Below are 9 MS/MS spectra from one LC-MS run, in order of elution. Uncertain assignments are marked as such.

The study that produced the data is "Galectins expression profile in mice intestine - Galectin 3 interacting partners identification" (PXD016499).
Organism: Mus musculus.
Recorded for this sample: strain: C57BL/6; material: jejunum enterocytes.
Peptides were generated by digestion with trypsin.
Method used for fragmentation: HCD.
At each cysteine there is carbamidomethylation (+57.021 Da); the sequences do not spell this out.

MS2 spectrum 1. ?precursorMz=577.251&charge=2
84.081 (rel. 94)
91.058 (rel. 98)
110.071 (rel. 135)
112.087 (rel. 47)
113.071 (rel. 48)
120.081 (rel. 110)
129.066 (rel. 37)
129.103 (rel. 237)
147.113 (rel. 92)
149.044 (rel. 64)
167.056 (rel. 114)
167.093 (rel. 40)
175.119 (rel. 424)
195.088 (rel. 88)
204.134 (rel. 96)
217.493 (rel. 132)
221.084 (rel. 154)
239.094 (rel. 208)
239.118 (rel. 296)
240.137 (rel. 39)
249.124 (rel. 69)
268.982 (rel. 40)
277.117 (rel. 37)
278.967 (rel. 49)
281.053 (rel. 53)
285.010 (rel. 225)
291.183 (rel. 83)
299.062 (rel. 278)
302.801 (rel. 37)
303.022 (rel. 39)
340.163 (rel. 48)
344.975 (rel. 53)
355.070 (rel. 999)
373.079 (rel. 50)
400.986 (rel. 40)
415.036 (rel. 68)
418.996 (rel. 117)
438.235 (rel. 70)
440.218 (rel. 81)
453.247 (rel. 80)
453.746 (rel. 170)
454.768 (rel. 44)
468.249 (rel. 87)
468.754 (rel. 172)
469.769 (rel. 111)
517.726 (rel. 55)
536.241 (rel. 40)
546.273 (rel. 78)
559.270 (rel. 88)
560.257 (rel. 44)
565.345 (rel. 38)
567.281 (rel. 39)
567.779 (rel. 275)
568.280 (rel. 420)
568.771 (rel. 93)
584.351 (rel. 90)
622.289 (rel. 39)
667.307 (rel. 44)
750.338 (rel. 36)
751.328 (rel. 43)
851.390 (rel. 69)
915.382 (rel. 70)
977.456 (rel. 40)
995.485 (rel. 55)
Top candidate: THTM(+15.99)GGDFSGK (good, 90%)
Calculated monoisotopic mass: 1152.4870 Da
Explained intensity: 16%
Protein's organism: Mus musculus
Peaks accounted for:
ion	m/z
y1	147.113
y2	204.134
y4	438.235
y7	667.307
y9	915.382
b3	340.163
y1-H2O	129.103
y5-NH3	536.241
y8-CH4SO	750.338
y9-CH4SO	851.390
y10-H2O²⁺	517.726
immonium K-NH3	84.081
immonium H	110.071
immonium F	120.081

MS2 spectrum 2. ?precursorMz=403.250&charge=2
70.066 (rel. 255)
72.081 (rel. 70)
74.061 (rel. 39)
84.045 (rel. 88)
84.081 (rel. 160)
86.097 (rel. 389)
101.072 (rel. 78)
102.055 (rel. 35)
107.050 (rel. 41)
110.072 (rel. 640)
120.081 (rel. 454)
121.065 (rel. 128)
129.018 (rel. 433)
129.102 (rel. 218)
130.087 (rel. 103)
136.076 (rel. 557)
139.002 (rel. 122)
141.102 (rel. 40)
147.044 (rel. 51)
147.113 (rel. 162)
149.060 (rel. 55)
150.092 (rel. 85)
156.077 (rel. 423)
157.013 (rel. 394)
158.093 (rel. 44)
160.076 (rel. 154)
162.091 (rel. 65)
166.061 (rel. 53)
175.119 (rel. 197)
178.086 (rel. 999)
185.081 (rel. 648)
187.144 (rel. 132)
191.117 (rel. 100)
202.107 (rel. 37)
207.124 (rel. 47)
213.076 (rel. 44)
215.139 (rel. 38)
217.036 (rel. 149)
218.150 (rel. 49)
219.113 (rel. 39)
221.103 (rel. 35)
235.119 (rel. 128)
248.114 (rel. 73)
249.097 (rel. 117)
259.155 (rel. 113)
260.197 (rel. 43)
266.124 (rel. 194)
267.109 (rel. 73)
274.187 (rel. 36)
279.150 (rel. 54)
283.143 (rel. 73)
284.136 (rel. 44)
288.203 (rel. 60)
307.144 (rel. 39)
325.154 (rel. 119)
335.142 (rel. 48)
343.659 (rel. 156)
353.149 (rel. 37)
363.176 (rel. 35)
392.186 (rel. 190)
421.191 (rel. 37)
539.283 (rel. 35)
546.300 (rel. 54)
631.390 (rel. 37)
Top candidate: TVLGFLR (fair, 70%) or something unlisted (speculative, 30%)
Peaks accounted for:
ion	m/z
y1	175.119
y2	288.203
b6	631.390
y1-NH3	158.093
a1	74.061
immonium V	72.081
immonium L/I	86.097
immonium F	120.081

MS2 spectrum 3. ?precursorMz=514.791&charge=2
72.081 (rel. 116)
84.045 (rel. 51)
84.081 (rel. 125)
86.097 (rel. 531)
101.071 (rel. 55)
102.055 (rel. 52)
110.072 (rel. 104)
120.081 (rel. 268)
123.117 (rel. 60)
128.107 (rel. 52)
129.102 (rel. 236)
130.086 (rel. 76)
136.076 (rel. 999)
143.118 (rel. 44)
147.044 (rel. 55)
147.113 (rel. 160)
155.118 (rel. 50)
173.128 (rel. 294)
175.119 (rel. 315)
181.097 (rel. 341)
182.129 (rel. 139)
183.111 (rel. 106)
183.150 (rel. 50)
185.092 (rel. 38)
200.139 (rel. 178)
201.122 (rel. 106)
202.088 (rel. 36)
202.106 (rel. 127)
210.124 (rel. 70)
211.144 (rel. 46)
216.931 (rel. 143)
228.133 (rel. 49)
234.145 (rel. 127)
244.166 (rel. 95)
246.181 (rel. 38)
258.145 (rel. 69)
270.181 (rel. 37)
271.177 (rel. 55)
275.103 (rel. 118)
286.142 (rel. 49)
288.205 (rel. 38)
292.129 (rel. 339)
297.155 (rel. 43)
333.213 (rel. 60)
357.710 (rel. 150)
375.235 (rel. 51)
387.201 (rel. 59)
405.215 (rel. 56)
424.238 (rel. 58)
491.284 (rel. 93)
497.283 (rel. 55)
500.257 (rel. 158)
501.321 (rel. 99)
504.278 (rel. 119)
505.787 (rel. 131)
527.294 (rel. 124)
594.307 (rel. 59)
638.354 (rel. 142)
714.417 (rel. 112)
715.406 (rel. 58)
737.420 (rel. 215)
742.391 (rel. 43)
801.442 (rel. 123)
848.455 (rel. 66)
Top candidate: QVSPIESLR (firm, 99%)
Calculated monoisotopic mass: 1027.5662 Da
Explained intensity: 28%
Protein's organism: Mus musculus
Peaks accounted for:
ion	m/z
y1	175.119
y2	288.205
y3	375.235
y4	504.278
y6	714.417
y6²⁺	357.710
y7	801.442
b2	228.133
y2-NH3	271.177
b2-H2O	210.124
b3-H2O	297.155
a1	101.071
a2	200.139
p-H2O²⁺	505.787
immonium V	72.081
immonium E-H2O	84.045
immonium L/I	86.097
immonium E	102.055
Looks chimeric with: YQVFSAVSK [z=2] - y1 147.113, y2 234.145, b2 292.129, y3 333.213, y5 491.284, y6 638.354, y7 737.420

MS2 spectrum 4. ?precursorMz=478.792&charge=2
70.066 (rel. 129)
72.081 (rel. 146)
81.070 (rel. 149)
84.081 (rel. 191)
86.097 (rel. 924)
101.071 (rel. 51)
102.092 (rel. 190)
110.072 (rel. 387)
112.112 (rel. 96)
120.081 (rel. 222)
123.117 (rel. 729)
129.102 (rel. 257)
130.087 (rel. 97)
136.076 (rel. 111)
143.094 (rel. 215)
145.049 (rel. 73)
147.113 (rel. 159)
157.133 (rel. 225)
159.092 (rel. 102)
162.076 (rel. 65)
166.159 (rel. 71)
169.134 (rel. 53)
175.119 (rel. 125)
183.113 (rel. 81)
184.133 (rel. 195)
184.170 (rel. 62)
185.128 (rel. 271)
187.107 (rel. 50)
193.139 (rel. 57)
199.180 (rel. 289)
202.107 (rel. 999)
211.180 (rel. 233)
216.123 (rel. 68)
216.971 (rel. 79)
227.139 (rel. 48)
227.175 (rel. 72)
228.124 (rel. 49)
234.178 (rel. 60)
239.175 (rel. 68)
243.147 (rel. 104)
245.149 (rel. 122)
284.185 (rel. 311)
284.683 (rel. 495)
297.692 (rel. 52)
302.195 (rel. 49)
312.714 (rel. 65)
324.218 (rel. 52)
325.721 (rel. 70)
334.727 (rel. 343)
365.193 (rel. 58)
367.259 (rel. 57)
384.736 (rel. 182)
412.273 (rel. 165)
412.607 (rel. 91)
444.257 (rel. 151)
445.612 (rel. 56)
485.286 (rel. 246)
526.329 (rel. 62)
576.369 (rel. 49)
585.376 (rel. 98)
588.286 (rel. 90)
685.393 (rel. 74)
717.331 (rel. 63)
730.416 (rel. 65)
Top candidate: LILDIQNK (good, 85%) or something unlisted (speculative, 15%)
Calculated monoisotopic mass: 955.5702 Da
Explained intensity: 21%
Protein's organism: Mus musculus
Peaks accounted for:
ion	m/z
y1	147.113
y6	730.416
b2	227.175
y1-H2O	129.102
y1-NH3	130.087
y2-H2O	243.147
a2	199.180
immonium K-NH3	84.081
immonium L/I	86.097
immonium Q	101.071

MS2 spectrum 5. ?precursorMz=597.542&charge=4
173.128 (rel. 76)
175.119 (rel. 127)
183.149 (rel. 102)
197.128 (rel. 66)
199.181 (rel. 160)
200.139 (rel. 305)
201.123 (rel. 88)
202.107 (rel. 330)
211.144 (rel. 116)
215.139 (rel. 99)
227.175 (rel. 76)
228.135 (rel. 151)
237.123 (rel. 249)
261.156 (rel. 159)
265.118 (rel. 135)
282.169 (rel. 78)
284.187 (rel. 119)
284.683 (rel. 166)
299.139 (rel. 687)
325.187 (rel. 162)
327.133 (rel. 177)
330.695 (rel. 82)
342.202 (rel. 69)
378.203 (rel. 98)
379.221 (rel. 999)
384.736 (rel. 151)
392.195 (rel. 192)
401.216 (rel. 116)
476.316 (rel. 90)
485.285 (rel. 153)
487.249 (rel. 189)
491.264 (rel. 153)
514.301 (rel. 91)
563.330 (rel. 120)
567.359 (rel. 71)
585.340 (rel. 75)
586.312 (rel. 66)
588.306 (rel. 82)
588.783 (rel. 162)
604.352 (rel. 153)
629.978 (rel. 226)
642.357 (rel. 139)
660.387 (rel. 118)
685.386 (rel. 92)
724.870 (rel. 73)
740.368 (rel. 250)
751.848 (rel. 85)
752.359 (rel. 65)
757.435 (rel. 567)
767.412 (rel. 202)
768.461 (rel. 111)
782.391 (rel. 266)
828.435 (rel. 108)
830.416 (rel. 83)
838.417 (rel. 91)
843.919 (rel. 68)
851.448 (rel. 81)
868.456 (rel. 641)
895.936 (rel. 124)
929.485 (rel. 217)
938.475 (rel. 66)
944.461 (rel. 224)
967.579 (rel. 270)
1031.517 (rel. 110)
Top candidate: GAEELPDEESRVHSTLLEYGR (good, 90%)
Calculated monoisotopic mass: 2386.1401 Da
Explained intensity: 8%
Protein's organism: Mus musculus
Peaks accounted for:
ion	m/z
y1	175.119
y7	851.448
y14²⁺	838.417
y15²⁺	895.936
y16²⁺	944.461
y16³⁺	629.978

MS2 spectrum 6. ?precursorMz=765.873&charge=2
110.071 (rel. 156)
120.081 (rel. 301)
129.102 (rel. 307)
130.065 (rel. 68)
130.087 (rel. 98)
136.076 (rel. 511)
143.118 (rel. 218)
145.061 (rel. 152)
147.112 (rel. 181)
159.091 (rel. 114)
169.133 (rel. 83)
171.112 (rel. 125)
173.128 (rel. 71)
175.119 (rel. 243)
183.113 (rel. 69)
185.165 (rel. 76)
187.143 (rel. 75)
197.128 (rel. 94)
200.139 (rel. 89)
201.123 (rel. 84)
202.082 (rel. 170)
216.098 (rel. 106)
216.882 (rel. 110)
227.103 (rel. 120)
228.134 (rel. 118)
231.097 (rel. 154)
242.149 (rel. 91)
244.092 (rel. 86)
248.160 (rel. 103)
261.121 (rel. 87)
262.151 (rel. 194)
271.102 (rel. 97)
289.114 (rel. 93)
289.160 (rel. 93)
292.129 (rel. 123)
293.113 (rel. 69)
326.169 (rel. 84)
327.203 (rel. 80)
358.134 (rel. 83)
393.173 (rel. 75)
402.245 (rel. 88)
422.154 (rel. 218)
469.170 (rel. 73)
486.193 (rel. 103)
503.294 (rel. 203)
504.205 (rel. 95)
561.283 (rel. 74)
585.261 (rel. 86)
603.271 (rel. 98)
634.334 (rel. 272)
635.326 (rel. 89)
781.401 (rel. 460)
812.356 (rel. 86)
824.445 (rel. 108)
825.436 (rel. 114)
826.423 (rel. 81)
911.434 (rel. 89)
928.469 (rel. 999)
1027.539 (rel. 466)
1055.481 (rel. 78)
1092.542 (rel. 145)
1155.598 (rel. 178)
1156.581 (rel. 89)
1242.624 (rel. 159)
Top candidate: SGGSSQVFFMTLNR (firm, 99%)
Calculated monoisotopic mass: 1529.7297 Da
Explained intensity: 50%
Protein's organism: Mus musculus
Peaks accounted for:
ion	m/z
y1	175.119
y2	289.160
y3	402.245
y4	503.294
y5	634.334
y6	781.401
y7	928.469
y8	1027.539
y9	1155.598
y10	1242.624
b2	145.061
b3	202.082
b4	289.114
b6	504.205
b7	603.271
b4-H2O	271.102
b5-H2O	358.134
b6-H2O	486.193
b7-H2O	585.261
a4	261.121
internal QV-CO	200.139
internal SQ	216.098
internal QV	228.134
immonium F	120.081

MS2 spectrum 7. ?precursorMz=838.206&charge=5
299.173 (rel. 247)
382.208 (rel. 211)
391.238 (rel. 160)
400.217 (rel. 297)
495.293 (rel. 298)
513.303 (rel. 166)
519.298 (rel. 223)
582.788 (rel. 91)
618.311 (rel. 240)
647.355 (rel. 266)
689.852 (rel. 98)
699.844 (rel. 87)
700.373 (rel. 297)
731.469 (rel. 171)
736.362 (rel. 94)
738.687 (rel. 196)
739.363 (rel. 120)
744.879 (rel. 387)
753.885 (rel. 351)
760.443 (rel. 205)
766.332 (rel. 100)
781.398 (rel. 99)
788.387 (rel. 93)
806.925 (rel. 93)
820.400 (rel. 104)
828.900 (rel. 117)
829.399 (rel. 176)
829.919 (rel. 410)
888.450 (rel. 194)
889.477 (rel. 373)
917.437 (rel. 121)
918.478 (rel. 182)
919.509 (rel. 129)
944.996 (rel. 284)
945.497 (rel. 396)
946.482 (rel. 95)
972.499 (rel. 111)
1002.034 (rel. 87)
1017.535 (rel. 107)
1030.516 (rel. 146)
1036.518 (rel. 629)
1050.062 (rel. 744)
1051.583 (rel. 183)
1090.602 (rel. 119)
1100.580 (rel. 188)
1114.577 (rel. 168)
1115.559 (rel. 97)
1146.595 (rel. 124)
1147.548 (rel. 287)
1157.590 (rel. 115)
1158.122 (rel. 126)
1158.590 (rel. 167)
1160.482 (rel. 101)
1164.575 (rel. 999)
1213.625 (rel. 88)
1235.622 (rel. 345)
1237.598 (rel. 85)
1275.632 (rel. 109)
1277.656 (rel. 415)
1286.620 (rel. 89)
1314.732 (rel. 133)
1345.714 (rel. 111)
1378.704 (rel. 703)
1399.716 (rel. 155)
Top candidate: VNPSQTHNNM(+15.99)YAWGQESGAPILTDDVSLQVFMDHLKK (tentative, 60%) or something unlisted (tentative, 40%)
Peaks accounted for:
ion	m/z
y7	918.478
y8	1017.535
y11	1345.714
y15²⁺	888.450
y16²⁺	944.996
y18²⁺	1050.062
y18³⁺	700.373
y21²⁺	1157.590
y14-NH3²⁺	829.399
y22-NH3²⁺	1213.625
y23-NH3²⁺	1277.656
y16²⁺ 13C	945.497

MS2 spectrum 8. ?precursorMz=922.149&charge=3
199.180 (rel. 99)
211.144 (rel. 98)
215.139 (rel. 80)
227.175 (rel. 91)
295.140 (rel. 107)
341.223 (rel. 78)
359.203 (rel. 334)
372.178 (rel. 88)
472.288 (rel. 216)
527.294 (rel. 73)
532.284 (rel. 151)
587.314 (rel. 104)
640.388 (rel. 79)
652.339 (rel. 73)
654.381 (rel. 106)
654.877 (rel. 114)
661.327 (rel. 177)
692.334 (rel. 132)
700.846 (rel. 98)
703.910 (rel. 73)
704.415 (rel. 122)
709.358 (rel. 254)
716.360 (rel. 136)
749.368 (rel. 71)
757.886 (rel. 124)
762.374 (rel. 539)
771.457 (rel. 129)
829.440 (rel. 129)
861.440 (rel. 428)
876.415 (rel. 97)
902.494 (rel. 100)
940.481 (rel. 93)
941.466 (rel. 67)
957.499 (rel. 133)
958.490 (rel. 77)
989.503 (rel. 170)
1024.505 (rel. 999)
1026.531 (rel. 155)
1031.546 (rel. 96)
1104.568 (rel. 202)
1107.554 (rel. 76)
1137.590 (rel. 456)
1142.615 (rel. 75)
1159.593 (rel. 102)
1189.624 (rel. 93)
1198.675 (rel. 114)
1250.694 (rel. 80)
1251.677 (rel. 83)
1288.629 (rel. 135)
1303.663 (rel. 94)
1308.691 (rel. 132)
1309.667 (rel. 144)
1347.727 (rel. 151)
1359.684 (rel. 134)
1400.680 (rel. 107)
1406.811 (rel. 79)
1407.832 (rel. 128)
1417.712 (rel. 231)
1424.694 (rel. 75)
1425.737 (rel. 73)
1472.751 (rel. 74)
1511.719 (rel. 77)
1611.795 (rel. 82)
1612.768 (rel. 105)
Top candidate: ILNWLKEEYNNPLIYVTENGVSR (firm, 99%)
Calculated monoisotopic mass: 2763.4232 Da
Explained intensity: 48%
Protein's organism: Mus musculus
Peaks accounted for:
ion	m/z
y5	532.284
y6	661.327
y7	762.374
y8	861.440
y9	1024.505
y10	1137.590
y12	1347.727
b2	227.175
b4	527.294
b5	640.388
b9	1189.624
b10	1303.663
b10²⁺	652.339
b11	1417.712
b11²⁺	709.358
b12²⁺	757.886
b11-NH3	1400.680
b11-NH3²⁺	700.846
b12-NH3²⁺	749.368
a2	199.180
internal PL	211.144
Looks chimeric with: EIEIAEQEMPALMALR [z=2] - b3 372.178, y7 771.457, y8 902.494, y10 1159.593, y12 1359.684, y13 1472.751

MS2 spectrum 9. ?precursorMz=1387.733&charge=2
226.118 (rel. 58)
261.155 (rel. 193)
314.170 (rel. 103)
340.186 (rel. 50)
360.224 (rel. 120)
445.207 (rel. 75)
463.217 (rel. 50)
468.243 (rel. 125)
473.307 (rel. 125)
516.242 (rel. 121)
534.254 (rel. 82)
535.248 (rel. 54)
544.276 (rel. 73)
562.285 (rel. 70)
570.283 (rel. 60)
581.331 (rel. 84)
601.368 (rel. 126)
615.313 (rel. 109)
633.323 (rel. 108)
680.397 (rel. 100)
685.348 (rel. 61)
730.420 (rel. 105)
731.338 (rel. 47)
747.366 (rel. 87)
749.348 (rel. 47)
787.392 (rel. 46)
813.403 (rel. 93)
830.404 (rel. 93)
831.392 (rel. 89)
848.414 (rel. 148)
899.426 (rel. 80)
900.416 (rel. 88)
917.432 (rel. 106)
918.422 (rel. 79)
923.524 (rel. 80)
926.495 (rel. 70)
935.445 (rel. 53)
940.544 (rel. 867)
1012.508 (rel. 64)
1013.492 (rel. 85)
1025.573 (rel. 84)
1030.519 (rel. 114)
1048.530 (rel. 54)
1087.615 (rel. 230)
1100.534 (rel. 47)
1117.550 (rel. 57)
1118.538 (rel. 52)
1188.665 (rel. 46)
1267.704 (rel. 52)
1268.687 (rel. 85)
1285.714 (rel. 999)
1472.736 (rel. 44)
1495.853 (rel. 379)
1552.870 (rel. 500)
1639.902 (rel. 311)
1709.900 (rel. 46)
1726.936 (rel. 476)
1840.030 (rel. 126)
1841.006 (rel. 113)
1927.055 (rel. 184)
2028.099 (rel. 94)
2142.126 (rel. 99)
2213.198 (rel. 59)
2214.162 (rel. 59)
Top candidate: VDVFTANTSLSSGPLPTFPLEQLVNK (firm, 99%)
Calculated monoisotopic mass: 2773.4538 Da
Explained intensity: 81%
Protein's organism: Mus musculus
Peaks accounted for:
ion	m/z
y2	261.155
y3	360.224
y4	473.307
y5	601.368
y8	940.544
y9	1087.615
y10	1188.665
y11	1285.714
y13	1495.853
y14	1552.870
y15	1639.902
y16	1726.936
y17	1840.030
y18	1927.055
y19	2028.099
y20	2142.126
b3	314.170
b5	562.285
b6	633.323
b7	747.366
b8	848.414
b9	935.445
b10	1048.530
y8-NH3	923.524
y11-H2O	1267.704
y11-NH3	1268.687
y16-NH3	1709.900
b5-H2O	544.276
b6-H2O	615.313
b8-H2O	830.404
b8-NH3	831.392
b9-H2O	917.432
b9-NH3	918.422
b10-H2O	1030.519
b11-H2O	1117.550
b11-NH3	1118.538
b15-NH3	1472.736
internal PLE	340.186
internal DVFT	463.217
internal PLEQ	468.243
internal PLEQL	581.331
internal PLEQLV	680.397